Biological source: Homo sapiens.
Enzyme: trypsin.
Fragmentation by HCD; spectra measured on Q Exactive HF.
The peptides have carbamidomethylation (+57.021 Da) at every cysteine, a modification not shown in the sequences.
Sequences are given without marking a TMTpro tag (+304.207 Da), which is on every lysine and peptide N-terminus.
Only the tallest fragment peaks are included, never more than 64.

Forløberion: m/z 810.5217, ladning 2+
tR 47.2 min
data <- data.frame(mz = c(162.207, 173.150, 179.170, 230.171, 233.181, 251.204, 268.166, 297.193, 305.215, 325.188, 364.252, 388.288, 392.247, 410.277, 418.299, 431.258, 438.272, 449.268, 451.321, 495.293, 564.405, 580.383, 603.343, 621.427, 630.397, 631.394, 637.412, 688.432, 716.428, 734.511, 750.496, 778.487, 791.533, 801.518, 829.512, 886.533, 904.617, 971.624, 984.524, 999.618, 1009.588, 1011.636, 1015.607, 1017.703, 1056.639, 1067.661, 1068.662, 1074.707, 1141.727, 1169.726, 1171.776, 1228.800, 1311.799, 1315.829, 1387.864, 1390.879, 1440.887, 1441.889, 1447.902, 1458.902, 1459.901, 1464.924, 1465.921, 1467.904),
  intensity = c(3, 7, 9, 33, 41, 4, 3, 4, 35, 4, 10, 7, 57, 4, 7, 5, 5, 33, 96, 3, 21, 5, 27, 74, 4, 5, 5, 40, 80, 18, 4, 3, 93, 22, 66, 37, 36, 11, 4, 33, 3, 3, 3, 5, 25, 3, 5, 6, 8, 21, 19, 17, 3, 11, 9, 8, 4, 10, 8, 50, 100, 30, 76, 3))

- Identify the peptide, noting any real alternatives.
  #1 SGPGLIGLGIK (prob. 99%)

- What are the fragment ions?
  {"int(PGL)": 268.166, "tag ion": 305.215, "int(GPGL)": 325.188, "a1+": 364.252, "b1+": 392.247, "b2-H2O+": 431.258, "int(PGLIG)": 438.272, "b2+": 449.268, "y1+": 451.321, "y2+": 564.405, "b4+": 603.343, "y3+": 621.427, "a5+": 688.432, "b5+": 716.428, "y4+": 734.511, "y5+": 791.533, "precursor-H2O++": 801.518, "b6+": 829.512, "b7+": 886.533, "y6+": 904.617, "a8+": 971.624, "b8+": 999.618, "y7+": 1017.703, "b9+": 1056.639, "a10+": 1141.727, "b10+": 1169.726, "y9+": 1171.776, "y10+": 1228.800}

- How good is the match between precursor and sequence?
  Theoretical m/z = 810.5206, thus error = +1.3 ppm.

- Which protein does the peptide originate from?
  Superkiller complex protein 3 (SKIC3, Q6PGP7), residues 271 to 281.

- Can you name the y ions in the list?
  y1, y2, y3, y4, y5, y6, y7, y9 and y10.